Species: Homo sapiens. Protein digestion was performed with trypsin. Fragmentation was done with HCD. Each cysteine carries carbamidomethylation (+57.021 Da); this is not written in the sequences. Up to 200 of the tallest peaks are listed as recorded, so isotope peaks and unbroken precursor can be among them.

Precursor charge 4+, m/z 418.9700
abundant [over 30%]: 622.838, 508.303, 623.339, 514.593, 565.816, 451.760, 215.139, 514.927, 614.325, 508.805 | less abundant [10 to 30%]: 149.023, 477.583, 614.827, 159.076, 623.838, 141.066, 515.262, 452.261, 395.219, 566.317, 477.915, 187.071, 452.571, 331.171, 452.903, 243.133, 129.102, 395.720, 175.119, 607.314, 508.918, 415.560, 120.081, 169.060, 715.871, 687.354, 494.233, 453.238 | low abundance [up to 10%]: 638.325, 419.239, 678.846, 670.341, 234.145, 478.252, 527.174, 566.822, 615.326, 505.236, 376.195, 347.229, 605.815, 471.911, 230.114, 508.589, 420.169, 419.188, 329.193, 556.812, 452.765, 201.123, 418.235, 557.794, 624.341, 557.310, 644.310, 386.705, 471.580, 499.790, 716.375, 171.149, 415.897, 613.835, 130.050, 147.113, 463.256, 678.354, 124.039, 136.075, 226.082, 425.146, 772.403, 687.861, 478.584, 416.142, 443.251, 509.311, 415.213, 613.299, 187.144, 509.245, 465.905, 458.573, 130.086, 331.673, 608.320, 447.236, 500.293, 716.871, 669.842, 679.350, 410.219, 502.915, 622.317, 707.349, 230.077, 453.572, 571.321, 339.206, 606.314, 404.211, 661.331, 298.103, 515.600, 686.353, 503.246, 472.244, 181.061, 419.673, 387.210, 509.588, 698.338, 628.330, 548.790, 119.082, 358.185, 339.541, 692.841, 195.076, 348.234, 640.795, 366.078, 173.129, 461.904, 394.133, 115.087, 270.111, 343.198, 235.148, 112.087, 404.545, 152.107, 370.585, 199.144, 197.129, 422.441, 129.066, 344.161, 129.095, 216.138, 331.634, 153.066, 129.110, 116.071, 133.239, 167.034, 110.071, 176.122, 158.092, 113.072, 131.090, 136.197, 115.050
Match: LEGENDLLKRENSR
Match probability: 0.99
PTMs: none
Calculated monoisotopic mass: 1671.8540 Da
Explained intensity: 61%
Protein: Calcium-binding and coiled-coil domain-containing protein 2 (CALCOCO2, Q13137)
Residues the ladder does not order: L1-E2, N12-S13
Marked peaks:
  622.838 y10++
  508.303 y8++
  623.339 y10++ M+1
  565.816 y9++
  451.760 y7++
  215.139 a2
  614.325 y10-NH3++
  508.805 y8++ M+1
  477.583 y12+++
  614.827 y10-NH3++ M+1
  159.076 internal-EG-CO
  623.838 y10++ M+2
  452.261 y7++ M+1
  395.219 y6++
  566.317 y9++ M+1
  477.915 y12+++ M+1
  187.071 internal-EG
  331.171 y5++
  243.133 b2
  395.720 y6++ M+1
  175.119 y1
  415.560 y10+++
  169.060 internal-EG-H2O
  715.871 y12++
  687.354 y11++
  678.846 y11-NH3++
  478.252 y12+++ M+2
  566.822 y9++ M+2
  615.326 y10-NH3++ M+2
  505.236 y4
  376.195 y3
  556.812 y9-H2O++
  452.765 y7++ M+2
  624.341 y10++ M+3
  557.310 y9-H2O++ M+1
  644.310 y5-NH3
  386.705 y6-NH3++
  499.790 y8-NH3++
  716.375 y12++ M+1
  415.897 y10+++ M+1
  613.835 y10-H2O++
  678.354 y11-H2O++
  772.403 y6-NH3
  687.861 y11++ M+1
  478.584 y12+++ M+3
  416.142 internal-GEND
  443.251 y7-NH3++
  509.311 y8++ M+2
  458.573 y11+++
  331.673 y5++ M+1
  500.293 y8-NH3++ M+1
  716.871 y12++ M+2
  679.350 y11-NH3++ M+1
  230.077 internal-ND
  339.206 y8+++
  661.331 y5
  387.210 y6-NH3++ M+1
  358.185 y3-H2O
  339.541 y8+++ M+1
  112.087 immonium R-NH3
  176.122 y1 M+1
  158.092 y1-NH3